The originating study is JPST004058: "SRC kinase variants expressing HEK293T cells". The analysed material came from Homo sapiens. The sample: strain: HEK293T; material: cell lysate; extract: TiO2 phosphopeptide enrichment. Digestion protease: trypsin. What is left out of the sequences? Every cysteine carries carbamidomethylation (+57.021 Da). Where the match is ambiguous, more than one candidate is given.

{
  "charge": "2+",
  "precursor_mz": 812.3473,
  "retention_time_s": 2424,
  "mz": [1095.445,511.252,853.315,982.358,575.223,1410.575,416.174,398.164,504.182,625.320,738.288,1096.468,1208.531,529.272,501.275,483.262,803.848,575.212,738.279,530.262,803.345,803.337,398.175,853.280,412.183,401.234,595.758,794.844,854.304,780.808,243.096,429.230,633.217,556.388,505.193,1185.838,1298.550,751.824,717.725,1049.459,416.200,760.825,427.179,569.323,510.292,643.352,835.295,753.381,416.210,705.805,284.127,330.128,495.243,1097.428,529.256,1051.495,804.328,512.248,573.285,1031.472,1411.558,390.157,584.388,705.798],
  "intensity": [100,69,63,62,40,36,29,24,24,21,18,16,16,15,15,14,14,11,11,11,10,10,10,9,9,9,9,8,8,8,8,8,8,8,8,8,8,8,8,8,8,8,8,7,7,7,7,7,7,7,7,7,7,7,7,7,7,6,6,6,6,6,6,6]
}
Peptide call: NVDSILEDYANY[Phospho]K
Confidence: 0.98
PTMs: phosphorylation on Y12; Formula: C68H103N16O28P; Calculated mass: 1622.6865 Da; Share of listed intensity explained: 61%; Order taken from the database: N1-V2, D3-S4, N11-K13
Annotation: 398.164 is b4-H2O | 416.174 is b4 | 504.182 is y3 | 511.252 is b5-H2O | 529.256 is b5 | 575.223 is y4 | 595.758 is y9-H2O++ | 625.320 is b6-NH3 | 705.798 is y11++ | 738.288 is y5 | 753.381 is b7-H2O | 803.345 is precursor-H2O++ | 803.848 is precursor-NH3++ | 835.295 is y6-H2O | 853.315 is y6 | 982.358 is y7 | 1031.472 is b9-H2O | 1049.459 is b9 | 1095.445 is y8 | 1208.531 is y9 | 1410.575 is y11